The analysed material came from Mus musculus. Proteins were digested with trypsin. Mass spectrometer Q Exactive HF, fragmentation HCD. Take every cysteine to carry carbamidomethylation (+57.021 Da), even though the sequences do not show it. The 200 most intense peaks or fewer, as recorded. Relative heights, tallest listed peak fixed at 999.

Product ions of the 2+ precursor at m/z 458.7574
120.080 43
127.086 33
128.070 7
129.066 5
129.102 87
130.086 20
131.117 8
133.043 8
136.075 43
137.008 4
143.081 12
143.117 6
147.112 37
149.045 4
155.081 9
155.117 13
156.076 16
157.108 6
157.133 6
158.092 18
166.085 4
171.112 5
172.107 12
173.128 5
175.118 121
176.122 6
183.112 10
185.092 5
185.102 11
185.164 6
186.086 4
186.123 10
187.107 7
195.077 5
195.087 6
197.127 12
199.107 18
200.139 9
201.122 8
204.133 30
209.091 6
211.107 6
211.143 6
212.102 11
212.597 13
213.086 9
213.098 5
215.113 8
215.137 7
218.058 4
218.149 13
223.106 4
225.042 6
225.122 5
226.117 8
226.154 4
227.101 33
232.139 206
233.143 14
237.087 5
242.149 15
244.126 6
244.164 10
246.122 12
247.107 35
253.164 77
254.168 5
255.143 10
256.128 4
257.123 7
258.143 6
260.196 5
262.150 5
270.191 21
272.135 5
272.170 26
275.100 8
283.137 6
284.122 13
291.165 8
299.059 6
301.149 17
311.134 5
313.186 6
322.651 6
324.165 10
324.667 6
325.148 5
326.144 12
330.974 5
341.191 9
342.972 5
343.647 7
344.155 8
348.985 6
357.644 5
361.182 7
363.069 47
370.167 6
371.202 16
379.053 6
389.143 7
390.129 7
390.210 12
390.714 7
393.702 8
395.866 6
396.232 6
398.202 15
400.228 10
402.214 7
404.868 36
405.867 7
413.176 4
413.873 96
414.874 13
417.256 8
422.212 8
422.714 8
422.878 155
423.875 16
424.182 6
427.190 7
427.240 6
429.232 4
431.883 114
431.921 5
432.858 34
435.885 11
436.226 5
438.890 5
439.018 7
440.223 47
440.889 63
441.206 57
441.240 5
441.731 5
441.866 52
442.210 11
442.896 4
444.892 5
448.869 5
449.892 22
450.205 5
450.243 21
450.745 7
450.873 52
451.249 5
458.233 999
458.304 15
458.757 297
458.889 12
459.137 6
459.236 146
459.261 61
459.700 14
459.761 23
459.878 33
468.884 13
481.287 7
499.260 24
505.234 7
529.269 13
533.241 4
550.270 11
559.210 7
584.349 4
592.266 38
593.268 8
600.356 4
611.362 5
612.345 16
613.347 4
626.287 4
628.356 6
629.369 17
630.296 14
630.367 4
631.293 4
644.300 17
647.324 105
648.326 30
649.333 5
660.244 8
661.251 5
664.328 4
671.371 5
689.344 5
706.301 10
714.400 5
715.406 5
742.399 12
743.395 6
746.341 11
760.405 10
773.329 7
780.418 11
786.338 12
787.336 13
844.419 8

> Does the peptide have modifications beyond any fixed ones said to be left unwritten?
None to report.

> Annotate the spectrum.
- F immonium, 120.080
- y(1)-H2O, 157.108
- y(1)-NH3, 158.092
- y(1), 175.118
- y(1) isotope, 176.122
- b(4)-H2O(2+), 232.139
- b(2)-NH3, 253.164
- b(2)-NH3 isotope, 254.168
- b(2), 270.191
- y(2)-NH3, 272.135
- y(5)(2+), 324.165
- y(5)(2+) isotope, 324.667
- y(6)-NH3(2+), 393.702
- y(6)(2+), 402.214
- y(3), 436.226
- p-NH3(2+), 450.243
- p-NH3(2+) isotope, 450.745
- p-NH3(2+) 2nd isotope, 451.249
- p(2+), 458.757
- b(4), 481.287
- y(4)-NH3, 533.241
- y(4), 550.270
- a(5), 600.356
- b(5), 628.356
- y(5)-NH3, 630.296
- y(5), 647.324
- y(5) isotope, 648.326
- y(5) 2nd isotope, 649.333
- a(6), 714.400
- b(6), 742.399

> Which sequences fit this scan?
#1 LRPNFNR [good]

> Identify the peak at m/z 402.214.
m/z 402.214 is due to y(6)(2+), that is, the last 6 residues (RPNFNR), charge 2+.

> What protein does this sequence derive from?
Myozenin-3 (Myoz3, Q8R4E4), residues 224 to 230.

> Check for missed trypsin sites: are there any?
No missed cleavages.

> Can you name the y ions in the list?
y1, y3, y4, y5 and y6.